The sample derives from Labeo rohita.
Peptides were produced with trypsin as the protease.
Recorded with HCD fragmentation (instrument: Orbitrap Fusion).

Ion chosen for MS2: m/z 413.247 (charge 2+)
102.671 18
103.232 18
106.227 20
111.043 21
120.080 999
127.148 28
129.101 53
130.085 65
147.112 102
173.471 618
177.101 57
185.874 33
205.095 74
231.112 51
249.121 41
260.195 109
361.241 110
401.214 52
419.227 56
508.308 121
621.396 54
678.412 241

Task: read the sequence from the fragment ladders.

The precursor m/z of 413.247 at charge 2+ translates to a neutral mass of 824.479 Da.

The y ions, taken from the C-terminus, build up from water plus a proton (19.018):
y1 147.112: +128.094 = K
y2 260.195: +113.083 = L/I
y3 361.241: +101.046 = T
y4 508.308: +147.067 = F
y5 621.396: +113.088 = L/I
y6 678.412: +57.016 = G
From: last y ion; to: whole peptide (MH+); difference: 147.07 = F

The peptide FGIFTLK is the match, with a theoretical mass of 824.480 Da. Telling L from I takes more than these masses.

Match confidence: 0.99
Peak assignments: 120.080 [F immonium], 129.101 [y_1-18], 130.085 [y_1-17], 147.112 [y_1], 177.101 [a_2], 205.095 [b_2], 231.112 [int(FT-18)], 249.121 [int(FT)], 260.195 [y_2], 361.241 [y_3], 419.227 [int(GIFT)], 508.308 [y_4], 621.396 [y_5], 678.412 [y_6]